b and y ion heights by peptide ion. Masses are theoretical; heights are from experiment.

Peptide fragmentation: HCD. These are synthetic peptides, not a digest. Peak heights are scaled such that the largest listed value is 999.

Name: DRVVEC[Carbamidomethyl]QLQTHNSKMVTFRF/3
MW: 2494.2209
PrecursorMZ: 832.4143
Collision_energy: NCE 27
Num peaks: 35
272.14 118 b2
444.21 155 b7++
469.26 91 y3
500.75 104 b8++
565.29 156 y9++
570.30 353 y4
599.31 318 b5
615.30 235 b10++
633.82 653 y10++
669.37 262 y5
683.83 474 b11++
684.35 651 y11++
740.85 999 b12++
759.35 166 b6
784.37 390 b13++
800.41 828 y6
804.92 121 y13++
848.42 680 b14++
887.40 350 b7
913.94 120 b15++
928.51 372 y7
948.96 240 y15++
963.47 331 b16++
1000.49 356 b8
1013.49 142 y16++
1013.99 144 b17++
1015.54 599 y8
1063.02 111 y17++
1087.53 109 b18++
1112.55 253 y18++
1128.55 305 b9
1129.58 677 y9
1229.59 343 b10
1266.64 139 y10
1367.69 122 y11

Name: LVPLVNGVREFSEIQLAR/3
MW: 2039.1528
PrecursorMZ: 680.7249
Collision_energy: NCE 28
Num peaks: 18
175.12 14 y1
213.16 122 b2
246.16 11 y2
300.70 3 y5++
310.21 41 b3
359.24 14 y3
423.30 4 b4
487.30 25 y4
600.38 20 y5
624.84 14 y10++
674.37 14 y11++
702.88 43 y12++
729.43 13 y6
759.90 195 y13++
809.44 379 y14++
816.46 21 y7
865.98 142 y15++
914.51 999 y16++

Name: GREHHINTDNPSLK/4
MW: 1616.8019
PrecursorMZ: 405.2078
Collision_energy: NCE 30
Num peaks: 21
147.11 232 y1
222.64 521 y4++
240.62 31 b4++
260.20 161 y2
279.67 22 y5++
282.14 73 b7+++
309.15 377 b5++
315.83 64 b8+++
343.17 49 b3
347.23 368 y3
354.17 57 b9+++
365.69 269 b6++
422.71 846 b7++
444.28 778 y4
473.24 318 b8++
480.23 308 b4
530.75 999 b9++
558.32 118 y5
587.77 295 b10++
617.29 318 b5
730.37 135 b6

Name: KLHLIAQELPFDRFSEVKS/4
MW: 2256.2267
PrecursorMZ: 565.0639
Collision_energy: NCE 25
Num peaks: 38
106.05 29 y1
226.15 5 b6+++
234.14 43 y2
242.19 7 b2
246.67 7 b4++
303.21 86 b5++
333.21 54 y3
338.73 93 b6++
379.25 30 b3
402.76 132 b7++
404.54 151 y10+++
426.73 14 y7++
442.23 54 y11+++
467.28 345 b8++
484.25 4 y8++
492.33 64 b4
523.82 336 b9++
527.94 36 y13+++
551.61 55 y14+++
557.78 34 y9++
572.35 9 b10++
589.31 12 y15+++
605.41 68 b5
606.31 999 y10++
627.00 11 y16+++
642.35 30 b16+++
662.85 139 y11++
672.69 23 y17+++
676.45 37 b6
727.37 183 y12++
791.40 61 y13++
826.92 88 y14++
883.46 6 y15++
933.55 81 b8
963.02 43 b16++
1012.55 8 b17++
1046.64 28 b9
1211.61 5 y10

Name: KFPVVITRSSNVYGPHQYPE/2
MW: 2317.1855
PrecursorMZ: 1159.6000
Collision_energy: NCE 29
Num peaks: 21
245.11 128 y2
276.17 17 b2
408.18 44 y3
536.24 22 y4
571.36 20 b5
673.29 33 y5
770.35 95 y6
823.46 18 b15++
827.37 97 y7
891.99 278 b16++
956.02 749 b17++
973.49 39 y17++
990.43 81 y8
1022.02 292 y18++
1037.55 999 b18++
1086.07 45 b19++
1095.55 122 y19++
1229.70 25 b11
1328.77 65 b12
1491.83 42 b13
1548.85 21 b14

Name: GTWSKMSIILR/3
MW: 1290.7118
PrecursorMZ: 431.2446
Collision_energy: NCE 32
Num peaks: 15
159.08 271 b2
175.12 616 y1
201.15 62 y3++
288.20 493 y2
401.29 924 y3
430.77 152 y7++
474.29 174 y8++
514.37 335 y4
560.28 41 b5
567.33 196 y9++
601.40 854 y5
732.44 999 y6
778.36 83 b7
860.54 196 y7
947.57 283 y8

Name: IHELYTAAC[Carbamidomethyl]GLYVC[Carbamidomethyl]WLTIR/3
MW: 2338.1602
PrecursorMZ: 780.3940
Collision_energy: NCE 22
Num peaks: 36
175.12 228 y1
288.20 180 y2
389.25 651 y3
424.73 257 y6++
450.23 105 b8++
474.26 208 y7++
493.28 29 b4
502.33 192 y4
530.25 32 b9++
555.79 339 y8++
558.76 319 b10++
612.33 113 y9++
615.30 363 b11++
640.84 39 y10++
656.34 100 b5
688.41 291 y5
696.83 375 b12++
720.86 138 y11++
746.37 208 b13++
757.39 53 b6
826.38 39 b14++
828.43 147 b7
848.44 999 y6
899.46 248 b8
919.42 101 b15++
947.51 798 y7
975.97 135 b16++
1026.49 128 b17++
1059.49 132 b9
1110.58 849 y8
1116.51 366 b10
1223.66 52 y9
1229.60 365 b11
1280.68 180 y10
1392.66 157 b12
1491.73 55 b13

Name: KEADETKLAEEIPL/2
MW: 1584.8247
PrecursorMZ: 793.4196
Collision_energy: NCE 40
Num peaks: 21
132.10 6 y1
229.15 999 y2
258.14 26 b2
329.18 32 b3
342.24 9 y3
444.21 58 b4
458.24 10 b8++
493.76 4 b9++
507.30 2 y9++
558.28 7 b10++
573.25 32 b5
622.80 5 b11++
674.30 56 b6
679.35 3 b12++
729.37 10 y13++
802.39 49 b7
915.48 24 b8
986.52 16 b9
1115.56 17 b10
1244.60 20 b11
1357.68 6 b12

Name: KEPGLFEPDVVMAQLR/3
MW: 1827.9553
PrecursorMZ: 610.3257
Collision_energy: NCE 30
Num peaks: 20
175.12 115 y1
288.20 25 y2
309.67 38 y5++
416.26 129 y3
487.30 529 y4
507.25 27 b9++
514.78 146 y9++
525.30 111 b5
556.78 80 b10++
618.34 999 y5
671.84 23 b12++
672.37 121 b6
717.41 506 y6
801.41 239 b7
816.48 129 y7
931.50 102 y8
1013.49 254 b9
1028.56 178 y9
1112.56 217 b10
1211.63 95 b11

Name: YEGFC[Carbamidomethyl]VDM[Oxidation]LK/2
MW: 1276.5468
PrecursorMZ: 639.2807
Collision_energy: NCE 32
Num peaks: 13
147.11 73 y1
260.20 71 y2
293.11 712 b2
350.13 363 b3
391.18 88 y6++
407.23 190 y3
464.72 44 y7++
522.26 328 y4
621.33 280 y5
781.36 590 y6
928.43 129 y7
985.45 999 y8
1114.49 179 y9

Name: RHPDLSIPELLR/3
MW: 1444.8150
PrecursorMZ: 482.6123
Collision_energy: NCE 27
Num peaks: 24
175.12 22 y1
253.63 81 b4++
288.20 12 y2
294.17 49 b2
310.17 78 b5++
314.19 537 y5++
353.69 183 b6++
370.74 14 y6++
391.22 1 b3
401.29 74 y3
410.23 14 b7++
506.25 62 b4
523.27 2 b9++
530.33 85 y4
576.83 5 y10++
619.33 45 b5
627.38 999 y5
636.36 2 b11++
706.36 347 b6
740.47 31 y6
819.45 147 b7
827.50 37 y7
940.58 10 y8
1055.61 2 y9

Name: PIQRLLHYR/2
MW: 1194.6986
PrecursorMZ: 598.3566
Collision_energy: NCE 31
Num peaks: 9
175.12 999 y1
211.14 96 b2
338.18 124 y2
429.77 140 b7++
475.24 165 y3
701.41 128 y5
721.47 144 b6
858.53 122 b7
1021.59 161 b8

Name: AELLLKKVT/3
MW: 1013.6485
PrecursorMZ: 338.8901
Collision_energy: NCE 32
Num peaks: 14
120.07 923 y1
201.09 622 b2
219.13 154 y2
294.71 233 y5++
314.17 189 b3
347.23 992 y3
351.25 592 y6++
407.79 327 y7++
427.26 24 b4
472.31 103 y8++
475.32 999 y4
588.41 714 y5
701.49 296 y6
814.58 13 y7

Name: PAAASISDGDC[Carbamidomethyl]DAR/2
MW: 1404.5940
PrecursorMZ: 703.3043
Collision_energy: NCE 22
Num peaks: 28
169.10 358 b2
175.12 62 y1
240.13 491 b3
246.16 436 y2
311.17 602 b4
361.18 33 y3
398.20 346 b5
511.29 267 b6
521.21 138 y4
548.22 20 y10++
583.74 22 y11++
598.32 110 b7
619.26 124 y12++
636.24 49 y5
654.78 55 y13++
693.26 358 y6
713.35 215 b8
770.37 34 b9
808.29 255 y7
885.39 70 b10
895.32 999 y8
1008.41 297 y9
1095.44 491 y10
1160.45 203 b12
1166.47 233 y11
1231.49 20 b13
1237.51 278 y12
1308.55 65 y13